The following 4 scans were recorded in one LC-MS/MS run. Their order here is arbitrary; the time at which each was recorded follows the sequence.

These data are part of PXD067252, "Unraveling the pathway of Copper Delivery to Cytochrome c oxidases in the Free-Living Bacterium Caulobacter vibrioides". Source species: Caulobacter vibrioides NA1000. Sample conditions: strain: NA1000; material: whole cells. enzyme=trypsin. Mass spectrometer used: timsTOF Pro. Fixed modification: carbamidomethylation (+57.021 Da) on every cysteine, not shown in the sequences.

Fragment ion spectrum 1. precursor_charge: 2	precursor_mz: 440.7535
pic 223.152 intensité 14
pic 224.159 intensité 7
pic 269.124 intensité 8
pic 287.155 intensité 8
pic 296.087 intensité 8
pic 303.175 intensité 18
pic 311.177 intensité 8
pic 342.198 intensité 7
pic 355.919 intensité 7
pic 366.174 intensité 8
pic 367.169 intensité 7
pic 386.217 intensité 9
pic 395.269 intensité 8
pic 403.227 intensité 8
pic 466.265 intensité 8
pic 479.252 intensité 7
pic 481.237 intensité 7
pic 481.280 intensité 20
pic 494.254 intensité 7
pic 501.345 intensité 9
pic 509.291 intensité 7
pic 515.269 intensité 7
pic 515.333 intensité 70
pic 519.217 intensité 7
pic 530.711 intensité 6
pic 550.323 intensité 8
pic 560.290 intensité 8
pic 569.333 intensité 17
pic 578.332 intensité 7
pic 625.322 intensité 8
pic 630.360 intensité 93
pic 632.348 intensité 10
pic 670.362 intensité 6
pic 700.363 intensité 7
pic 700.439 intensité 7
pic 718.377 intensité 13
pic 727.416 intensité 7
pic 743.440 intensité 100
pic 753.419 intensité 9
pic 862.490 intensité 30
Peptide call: HLDLVQR
Confidence: 0.95
Ions assigned: {"y2": 303.175, "y4": 515.333, "y5": 630.360, "y6": 743.440, "b3": 366.174, "b4": 479.252, "b5": 578.332, "a2": 223.152}
tR = 21.0 min

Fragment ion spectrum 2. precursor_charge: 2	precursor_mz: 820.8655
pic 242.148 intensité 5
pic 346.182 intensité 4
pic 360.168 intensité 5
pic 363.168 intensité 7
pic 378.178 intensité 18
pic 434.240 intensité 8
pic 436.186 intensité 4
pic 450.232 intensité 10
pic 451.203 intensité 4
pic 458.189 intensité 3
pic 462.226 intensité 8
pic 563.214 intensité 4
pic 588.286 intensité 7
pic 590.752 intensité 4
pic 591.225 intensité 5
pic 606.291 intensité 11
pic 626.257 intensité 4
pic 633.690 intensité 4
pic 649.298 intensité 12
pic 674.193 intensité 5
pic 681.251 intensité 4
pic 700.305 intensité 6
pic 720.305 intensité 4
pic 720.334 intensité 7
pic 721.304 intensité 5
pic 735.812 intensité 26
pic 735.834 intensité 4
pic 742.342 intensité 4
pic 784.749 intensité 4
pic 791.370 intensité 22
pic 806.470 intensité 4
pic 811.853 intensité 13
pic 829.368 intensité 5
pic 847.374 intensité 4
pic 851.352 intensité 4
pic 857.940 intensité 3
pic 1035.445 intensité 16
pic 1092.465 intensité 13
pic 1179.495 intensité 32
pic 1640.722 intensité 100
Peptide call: VAAGYSGN[+0.9840]EAAAEACAK
Confidence: 0.98
Ions assigned: {"y3": 378.178, "y6": 649.298, "y7": 720.334, "y8": 791.370, "y10": 1035.445, "y11": 1092.465, "y12": 1179.495, "y14^2": 700.305, "y15^2": 735.812, "b3": 242.148, "b5": 462.226, "b7": 606.291, "b8": 721.304, "y3-18": 360.168, "b7-18": 588.286, "a5": 434.240, "p-18^2": 811.853, "p": 1640.722, "int. AAGY": 363.168}
tR = 21.1 min

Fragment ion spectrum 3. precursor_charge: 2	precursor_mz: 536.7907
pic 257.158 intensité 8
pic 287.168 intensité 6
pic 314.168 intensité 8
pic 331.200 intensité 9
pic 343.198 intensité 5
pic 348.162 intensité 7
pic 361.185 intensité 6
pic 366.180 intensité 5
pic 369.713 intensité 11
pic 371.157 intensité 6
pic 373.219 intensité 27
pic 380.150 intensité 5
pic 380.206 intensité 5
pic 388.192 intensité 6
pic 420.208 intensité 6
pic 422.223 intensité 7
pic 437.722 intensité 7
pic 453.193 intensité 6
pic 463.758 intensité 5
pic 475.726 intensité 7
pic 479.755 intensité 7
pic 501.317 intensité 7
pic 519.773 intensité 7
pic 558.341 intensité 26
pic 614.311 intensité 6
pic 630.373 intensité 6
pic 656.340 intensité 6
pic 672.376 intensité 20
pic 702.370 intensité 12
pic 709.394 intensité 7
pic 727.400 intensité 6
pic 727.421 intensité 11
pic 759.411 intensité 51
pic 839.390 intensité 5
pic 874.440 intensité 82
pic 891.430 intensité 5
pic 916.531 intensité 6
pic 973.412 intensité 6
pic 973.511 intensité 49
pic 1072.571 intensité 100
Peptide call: VVDSNGKPTR
Confidence: 0.99
Ions assigned: {"y3": 373.219, "y4": 501.317, "y5": 558.341, "y6": 672.376, "y7": 759.411, "y7^2": 380.206, "y8": 874.440, "y8^2": 437.722, "y9": 973.511, "b3": 314.168, "p": 1072.571}
tR = 26.8 min

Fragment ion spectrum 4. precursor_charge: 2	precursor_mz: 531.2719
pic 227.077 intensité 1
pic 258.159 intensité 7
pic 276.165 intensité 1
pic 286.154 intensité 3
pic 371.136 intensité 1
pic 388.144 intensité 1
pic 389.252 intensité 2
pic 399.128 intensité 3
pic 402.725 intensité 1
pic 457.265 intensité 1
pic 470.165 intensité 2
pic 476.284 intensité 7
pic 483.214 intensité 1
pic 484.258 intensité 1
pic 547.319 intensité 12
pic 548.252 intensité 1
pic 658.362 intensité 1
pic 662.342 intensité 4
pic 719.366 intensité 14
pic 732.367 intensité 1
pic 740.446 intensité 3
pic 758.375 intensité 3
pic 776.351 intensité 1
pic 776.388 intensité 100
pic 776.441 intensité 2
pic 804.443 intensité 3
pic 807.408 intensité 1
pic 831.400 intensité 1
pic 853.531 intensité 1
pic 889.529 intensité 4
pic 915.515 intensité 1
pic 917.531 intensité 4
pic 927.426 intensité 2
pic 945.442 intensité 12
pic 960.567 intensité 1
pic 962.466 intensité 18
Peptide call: VWGGDASITR
Confidence: 0.99
Ions assigned: {"y2": 276.165, "y3": 389.252, "y4": 476.284, "y5": 547.319, "y6": 662.342, "y7": 719.366, "y8": 776.388, "y9": 962.466, "b2": 286.154, "y8-18": 758.375, "y9-17": 945.442, "a2": 258.159}
tR = 25.9 min